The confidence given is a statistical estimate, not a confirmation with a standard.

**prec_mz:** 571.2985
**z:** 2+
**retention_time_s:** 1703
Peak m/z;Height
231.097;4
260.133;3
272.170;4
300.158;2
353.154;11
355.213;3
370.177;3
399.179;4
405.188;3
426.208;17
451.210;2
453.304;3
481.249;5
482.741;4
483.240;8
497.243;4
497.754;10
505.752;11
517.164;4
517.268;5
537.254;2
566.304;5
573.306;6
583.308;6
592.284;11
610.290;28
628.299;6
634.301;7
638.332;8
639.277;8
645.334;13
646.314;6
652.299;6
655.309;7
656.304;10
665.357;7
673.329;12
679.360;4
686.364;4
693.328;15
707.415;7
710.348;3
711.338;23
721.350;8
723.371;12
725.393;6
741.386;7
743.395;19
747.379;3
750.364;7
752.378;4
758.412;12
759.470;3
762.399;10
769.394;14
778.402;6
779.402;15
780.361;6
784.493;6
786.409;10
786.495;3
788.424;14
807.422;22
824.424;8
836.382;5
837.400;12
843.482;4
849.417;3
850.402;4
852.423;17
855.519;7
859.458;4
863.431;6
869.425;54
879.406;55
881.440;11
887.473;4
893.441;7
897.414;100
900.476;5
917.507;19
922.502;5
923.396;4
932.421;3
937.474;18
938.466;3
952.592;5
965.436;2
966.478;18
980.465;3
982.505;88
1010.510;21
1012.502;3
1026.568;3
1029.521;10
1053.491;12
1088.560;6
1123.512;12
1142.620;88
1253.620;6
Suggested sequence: SHQKETWIL
Estimated confidence: confident
Molecular formula: C52H80N14O15; Monoisotopic mass: 1140.5928 Da; Error: -9.0 ppm; Bond coverage: 7 of 8; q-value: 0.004; Source protein: Phosphatidylinositol-3,5-bisphosphate 3-phosphatase MTMR6 (MTMR6, Q9Y217)
Matched peaks: 353.154 = b3, 481.249 = b4, 497.243 = b8-NH3 2+, 505.752 = b8 2+, 592.284 = b5-H2O, 610.290 = b5, 693.328 = b6-H2O, 711.338 = b6, 869.425 = a7, 879.406 = b7-H2O, 897.414 = b7, 900.476 = y7-NH3, 917.507 = y7, 982.505 = a8, 1010.510 = b8

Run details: The biological source of the sample is Homo sapiens. Enzyme: none (no digestion step). Analysis was carried out on Bruker Daltonics timsTOF series.